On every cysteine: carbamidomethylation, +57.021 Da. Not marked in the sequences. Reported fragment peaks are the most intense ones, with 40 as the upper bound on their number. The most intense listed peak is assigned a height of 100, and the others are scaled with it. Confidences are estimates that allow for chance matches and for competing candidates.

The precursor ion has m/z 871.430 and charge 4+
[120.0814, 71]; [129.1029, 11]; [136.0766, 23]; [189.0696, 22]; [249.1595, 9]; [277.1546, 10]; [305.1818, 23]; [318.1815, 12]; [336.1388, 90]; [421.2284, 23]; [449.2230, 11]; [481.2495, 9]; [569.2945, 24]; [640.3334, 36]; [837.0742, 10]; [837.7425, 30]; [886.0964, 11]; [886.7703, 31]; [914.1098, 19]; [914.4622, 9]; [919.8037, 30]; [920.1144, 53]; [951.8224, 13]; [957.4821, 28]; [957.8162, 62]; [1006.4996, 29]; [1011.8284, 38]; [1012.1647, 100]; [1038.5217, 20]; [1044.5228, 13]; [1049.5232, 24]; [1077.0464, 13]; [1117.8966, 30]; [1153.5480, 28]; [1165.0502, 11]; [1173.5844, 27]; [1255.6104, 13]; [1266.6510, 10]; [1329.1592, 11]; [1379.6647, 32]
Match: MGFLYLTFYGHTWQVQDKIDANNVAYTTGK via the M+1 peak
Estimated confidence: 0.60
Also possible: MGFLYLTFYGHTWQ(+0.98)VQDKIDANNVAYTTGK, probability 0.15; MGFLYLTFYGHTWQVQ(+0.98)DKIDANNVAYTTGK, probability 0.15
Protein: Gamma-butyrobetaine dioxygenase (BBOX1, O75936); Protein positions: 169-198; Organism: Homo sapiens; Measured neutral mass: 3481.691 Da (M+1 peak)
Fragment assignments (best match):
imm. F	120.08
y_1-18	129.10
imm. Y	136.08
b_2	189.07
internal-LY-28	249.16
internal-LY	277.15
y_3	305.18
internal-GFL	318.18
b_3	336.14
a_4	421.23
b_4	449.22
internal-GFLY	481.25
y_5	569.29
y_6	640.33
y_22^3	837.07
y_23^3	886.10
y_25^3	957.48
y_25^3 isotope	957.82
y_26^3	1011.83
y_26^3 isotope	1012.16
y_10	1038.52
y_27^3	1049.52
y_11	1153.55
y_21-17^2	1165.05
y_21^2	1173.58
y_12	1266.65

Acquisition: Source organism: Homo sapiens. The protein sample was treated with trypsin for digestion. MS2 fragmentation method: HCD.